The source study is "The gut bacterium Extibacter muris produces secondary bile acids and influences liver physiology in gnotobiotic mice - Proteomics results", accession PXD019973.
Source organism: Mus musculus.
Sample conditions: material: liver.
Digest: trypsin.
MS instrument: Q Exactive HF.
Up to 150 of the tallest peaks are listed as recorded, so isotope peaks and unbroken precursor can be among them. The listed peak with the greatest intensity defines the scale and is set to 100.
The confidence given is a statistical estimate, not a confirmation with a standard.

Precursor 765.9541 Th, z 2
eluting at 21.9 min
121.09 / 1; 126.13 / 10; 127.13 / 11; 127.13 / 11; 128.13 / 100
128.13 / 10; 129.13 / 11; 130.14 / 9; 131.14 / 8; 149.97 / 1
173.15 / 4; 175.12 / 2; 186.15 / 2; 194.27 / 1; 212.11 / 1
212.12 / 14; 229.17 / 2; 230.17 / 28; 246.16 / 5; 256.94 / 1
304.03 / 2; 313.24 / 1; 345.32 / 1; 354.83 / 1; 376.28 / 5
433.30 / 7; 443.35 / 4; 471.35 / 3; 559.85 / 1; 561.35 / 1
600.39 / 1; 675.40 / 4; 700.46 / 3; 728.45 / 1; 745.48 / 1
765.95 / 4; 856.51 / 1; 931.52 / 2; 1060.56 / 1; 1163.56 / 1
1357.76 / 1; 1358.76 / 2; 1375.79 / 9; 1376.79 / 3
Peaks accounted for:
mz,ion
126.13,tag reporter
127.13,tag reporter
127.13,tag reporter
128.13,tag reporter
128.13,tag reporter
129.13,tag reporter
130.14,tag reporter
131.14,tag reporter
230.17,tag ion
376.28,y1
433.30,y2
443.35,a2
471.35,b2
561.35,y3
600.39,b3
675.40,y4
700.46,a5
728.45,b5
765.95,precursor 2+
856.51,b6
931.52,y7
1060.56,y8
Peptide matches: {"K[TMT6plex]IEGAQNQGK[TMT6plex]": 0.90}
Modified residues: a TMT 6/10/11-plex tag on K1 and a TMT 6/10/11-plex tag on K10; Elemental formula: C60[13C]8H117N17[15N]2O20; Calculated mass: 1529.8931 Da; Precursor error: +0.3 ppm; Share of listed intensity explained: 81%; Bond coverage: 7 of 9; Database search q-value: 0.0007; Precursor neutral mass: 1529.894 Da; Order taken from the database: K1-I2, G4-A5